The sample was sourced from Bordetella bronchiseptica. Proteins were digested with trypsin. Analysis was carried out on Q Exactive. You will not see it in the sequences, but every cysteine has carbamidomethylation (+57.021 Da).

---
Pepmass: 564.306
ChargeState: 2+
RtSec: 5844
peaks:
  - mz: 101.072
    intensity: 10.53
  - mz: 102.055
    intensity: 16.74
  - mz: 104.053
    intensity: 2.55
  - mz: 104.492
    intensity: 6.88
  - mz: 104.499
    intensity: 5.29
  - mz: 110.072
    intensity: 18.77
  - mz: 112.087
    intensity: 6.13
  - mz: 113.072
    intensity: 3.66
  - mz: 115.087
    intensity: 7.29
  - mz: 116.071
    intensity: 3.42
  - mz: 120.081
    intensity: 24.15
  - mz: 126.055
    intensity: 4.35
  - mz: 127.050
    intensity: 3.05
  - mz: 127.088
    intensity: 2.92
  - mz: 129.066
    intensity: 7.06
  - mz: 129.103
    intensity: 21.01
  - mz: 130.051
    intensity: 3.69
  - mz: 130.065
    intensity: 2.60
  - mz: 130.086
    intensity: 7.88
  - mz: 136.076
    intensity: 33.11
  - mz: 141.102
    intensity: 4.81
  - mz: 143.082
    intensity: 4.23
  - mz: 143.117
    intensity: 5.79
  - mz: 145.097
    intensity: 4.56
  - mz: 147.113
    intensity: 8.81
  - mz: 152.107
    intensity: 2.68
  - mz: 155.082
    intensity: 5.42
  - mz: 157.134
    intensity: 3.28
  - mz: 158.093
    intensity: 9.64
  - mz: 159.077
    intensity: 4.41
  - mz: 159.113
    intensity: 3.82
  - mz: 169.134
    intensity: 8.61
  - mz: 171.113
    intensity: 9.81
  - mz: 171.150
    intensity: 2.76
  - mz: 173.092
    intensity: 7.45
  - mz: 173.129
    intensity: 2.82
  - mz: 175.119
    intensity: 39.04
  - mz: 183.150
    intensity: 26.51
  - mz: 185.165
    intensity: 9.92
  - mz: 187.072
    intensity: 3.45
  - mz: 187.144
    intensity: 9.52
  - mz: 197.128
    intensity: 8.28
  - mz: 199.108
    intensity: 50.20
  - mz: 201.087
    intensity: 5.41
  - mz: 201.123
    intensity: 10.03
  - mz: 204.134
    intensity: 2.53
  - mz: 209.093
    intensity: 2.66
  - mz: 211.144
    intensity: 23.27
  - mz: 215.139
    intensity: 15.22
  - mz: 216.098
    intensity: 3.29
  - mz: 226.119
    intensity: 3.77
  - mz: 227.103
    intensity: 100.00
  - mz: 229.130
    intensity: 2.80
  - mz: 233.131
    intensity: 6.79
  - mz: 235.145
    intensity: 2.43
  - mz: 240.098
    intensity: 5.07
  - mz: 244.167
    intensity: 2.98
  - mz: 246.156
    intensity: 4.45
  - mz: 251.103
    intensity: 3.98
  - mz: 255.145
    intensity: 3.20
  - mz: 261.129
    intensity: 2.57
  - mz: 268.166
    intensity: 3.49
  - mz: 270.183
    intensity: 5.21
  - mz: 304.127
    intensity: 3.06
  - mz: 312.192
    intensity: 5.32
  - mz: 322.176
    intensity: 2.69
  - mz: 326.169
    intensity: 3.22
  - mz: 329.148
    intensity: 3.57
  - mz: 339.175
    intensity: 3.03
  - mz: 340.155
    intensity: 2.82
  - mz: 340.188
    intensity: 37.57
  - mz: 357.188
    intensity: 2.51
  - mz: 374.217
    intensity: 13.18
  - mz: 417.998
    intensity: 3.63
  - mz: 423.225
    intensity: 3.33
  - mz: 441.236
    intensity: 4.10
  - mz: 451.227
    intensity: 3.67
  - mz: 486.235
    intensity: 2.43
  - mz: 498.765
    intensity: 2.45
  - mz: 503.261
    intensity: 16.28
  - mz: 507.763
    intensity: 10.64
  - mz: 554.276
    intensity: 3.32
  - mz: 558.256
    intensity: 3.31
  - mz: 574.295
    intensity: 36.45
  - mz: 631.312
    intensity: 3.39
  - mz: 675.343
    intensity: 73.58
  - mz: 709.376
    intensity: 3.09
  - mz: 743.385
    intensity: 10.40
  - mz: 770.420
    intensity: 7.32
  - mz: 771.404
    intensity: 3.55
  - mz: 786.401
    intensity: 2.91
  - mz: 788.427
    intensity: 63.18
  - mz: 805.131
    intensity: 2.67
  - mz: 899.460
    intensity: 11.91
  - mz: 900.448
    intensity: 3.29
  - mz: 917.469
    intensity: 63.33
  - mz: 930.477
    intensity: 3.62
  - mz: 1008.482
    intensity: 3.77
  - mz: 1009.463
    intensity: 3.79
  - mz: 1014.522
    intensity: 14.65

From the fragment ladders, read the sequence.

A neutral mass of 1126.597 Da follows from the precursor at m/z 564.306 with charge 2+.

y-ion series, C-terminus onward, starting at 19.018 (water plus a proton):
y1 175.119: +156.101 = R
y2 246.156: +71.037 = A
y3 374.217: +128.061 = Q
y4 503.261: +129.044 = E
y5 574.295: +71.034 = A
y6 675.343: +101.048 = T
y7 788.427: +113.084 = L/I
y8 917.469: +129.042 = E
y9 1014.522: +97.053 = P
The last y ion falls 113.08 short of MH+, which corresponds to L/I

Here is the b series, read from the N-terminus and starting from a proton (1.007):
b2 211.144: +210.137 = possibly L/I + P
b3 340.188: +129.044 = E

The match is the peptide LPELTAEQAR. Its calculated mass is 1126.598 Da. Note that the steps do not separate L from I.

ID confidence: firm, 99%
Annotated peaks:
227.103	int PE
675.343	y6
917.469	y8
788.427	y7
199.108	int PE-CO
175.119	y1
340.188	b3
574.295	y5
183.150	a2
211.144	b2
102.055	imm E
503.261	y4
215.139	int LT
1014.522	y9
374.217	y3
899.460	y8-H2O
507.763	y9^2
101.072	imm Q
158.093	y1-NH3
187.144	int LT-CO
197.128	int LT-H2O
173.092	int TA
770.420	y7-H2O
112.087	imm R-NH3
155.082	int TA-H2O
201.087	int AE
312.192	a3
145.097	int TA-CO
246.156	y2
441.236	int PELT
329.148	int AEQ
771.404	y7-NH3
900.448	y8-NH3
229.130	y2-NH3
322.176	b3-H2O
209.093	int PE-H2O
357.188	y3-NH3
498.765	y9-H2O^2
486.235	y4-NH3